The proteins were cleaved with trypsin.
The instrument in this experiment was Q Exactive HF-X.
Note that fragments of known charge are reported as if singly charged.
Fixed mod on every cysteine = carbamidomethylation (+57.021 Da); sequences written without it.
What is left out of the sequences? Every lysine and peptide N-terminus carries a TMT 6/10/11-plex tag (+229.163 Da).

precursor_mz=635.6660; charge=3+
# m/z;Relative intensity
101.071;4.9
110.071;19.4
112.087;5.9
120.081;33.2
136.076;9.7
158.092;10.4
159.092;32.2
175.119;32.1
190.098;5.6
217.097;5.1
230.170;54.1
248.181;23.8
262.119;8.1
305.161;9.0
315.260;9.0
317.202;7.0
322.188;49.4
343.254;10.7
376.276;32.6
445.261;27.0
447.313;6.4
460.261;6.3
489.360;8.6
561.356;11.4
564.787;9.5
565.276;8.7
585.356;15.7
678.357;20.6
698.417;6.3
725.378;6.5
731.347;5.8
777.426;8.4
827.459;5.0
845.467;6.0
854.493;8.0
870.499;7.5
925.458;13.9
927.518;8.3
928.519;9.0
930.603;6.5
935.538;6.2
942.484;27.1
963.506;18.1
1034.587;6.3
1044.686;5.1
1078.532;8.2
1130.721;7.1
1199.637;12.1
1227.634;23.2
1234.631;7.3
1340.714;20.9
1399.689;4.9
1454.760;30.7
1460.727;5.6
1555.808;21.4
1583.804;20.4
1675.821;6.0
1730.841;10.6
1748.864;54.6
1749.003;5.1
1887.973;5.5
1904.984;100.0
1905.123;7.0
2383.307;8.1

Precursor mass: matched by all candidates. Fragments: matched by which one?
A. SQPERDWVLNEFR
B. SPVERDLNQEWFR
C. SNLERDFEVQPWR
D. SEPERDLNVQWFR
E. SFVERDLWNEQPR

A
b and y ions with a match: 18 for A, 5 for B, 3 for C, 5 for D and 5 for E.

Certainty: 99%
Matched peaks: 175.119 y1; 322.188 y2; 565.276 y4; 678.357 y5; 777.426 y6; 963.506 y7; 1078.532 y8; 1234.631 y9; 1460.727 y11; 317.202 b1; 445.261 b2; 827.459 b5; 942.484 b6; 564.787 b7 2+; 1227.634 b8; 1340.714 b9; 1454.760 b10; 1583.804 b11; 158.092 y1-NH3; 305.161 y2-NH3; 925.458 b6-NH3; 1199.637 a8; 1555.808 a11; 1904.984 parent; 101.071 imm(Q); 112.087 imm(R-NH3); 120.081 imm(F); 159.092 imm(W); 230.170 tag ion